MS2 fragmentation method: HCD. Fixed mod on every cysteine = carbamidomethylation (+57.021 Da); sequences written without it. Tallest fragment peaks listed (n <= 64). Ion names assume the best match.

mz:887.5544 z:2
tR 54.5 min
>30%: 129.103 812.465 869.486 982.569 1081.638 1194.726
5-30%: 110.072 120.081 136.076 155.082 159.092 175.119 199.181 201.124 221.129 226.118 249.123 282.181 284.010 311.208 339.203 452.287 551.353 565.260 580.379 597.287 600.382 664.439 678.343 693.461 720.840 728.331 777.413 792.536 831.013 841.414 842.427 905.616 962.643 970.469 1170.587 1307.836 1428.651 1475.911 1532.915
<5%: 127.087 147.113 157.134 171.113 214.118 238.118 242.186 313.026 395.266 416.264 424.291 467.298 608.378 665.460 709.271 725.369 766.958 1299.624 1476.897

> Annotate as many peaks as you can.
175.119: y1 +R, 416.264: y3 +QL, 600.382: y5 +AI, 812.465: y7 +PD, 869.486: y8 +G, 982.569: y9 +L, 1081.638: y10 +V, 1194.726: y11 +L, 1475.911: y14 +PAL, 1532.915: y15 +G, 766.958: y15^2, 831.013: y16^2 +K, 242.186: b2 +LK, 467.298: b5 +GPA, 580.379: b6 +L, 693.461: b7 +L, 792.536: b8 +V, 905.616: b9 +L, 962.643: b10 +G, 282.181: b3-NH3, 127.087: int. GP-CO, 155.082: int. GP, 171.113: int. LG, 226.118: int. GPA, 339.203: int. GPAL, 395.266: int. PALL

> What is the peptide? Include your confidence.
LKGPALLVLGPDAIQLR
Certainty: confident

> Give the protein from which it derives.
Docking protein 3 (DOK3, Q7L591), residues 232 to 248.